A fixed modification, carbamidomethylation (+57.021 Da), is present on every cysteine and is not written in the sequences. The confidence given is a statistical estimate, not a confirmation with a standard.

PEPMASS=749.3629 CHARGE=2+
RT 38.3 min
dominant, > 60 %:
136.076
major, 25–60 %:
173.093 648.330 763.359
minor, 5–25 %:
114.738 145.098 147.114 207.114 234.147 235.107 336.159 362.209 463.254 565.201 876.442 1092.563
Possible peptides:
  TAYASQLNGETGASK (almost certain, 99%)
Modified residues: none
Molecular formula: C62H100N18O25
Explained intensity: 78%
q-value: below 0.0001
Precursor neutral mass: 1496.711 Da
Order taken from the database: T1-A2, A4-Q6, N8-E10, G12-A13
Fragment ions:
* 136.076 = Y immonium
* 145.098 = a2
* 147.114 = y1
* 173.093 = b2
* 207.114 = AY-CO internal
* 234.147 = y2
* 235.107 = AY internal
* 336.159 = b3
* 362.209 = y4
* 463.254 = y5
* 763.359 = y8
* 876.442 = y9

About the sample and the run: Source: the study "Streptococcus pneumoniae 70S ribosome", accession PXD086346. Species of origin: Streptococcus pneumoniae TIGR4. Recorded for this sample: strain: TIGR4; material: purified 70S ribosome; extract: in-gel trypsin digest, three gel slices. Peptides were produced with trypsin as the protease. Analysis was carried out on Q Exactive HF.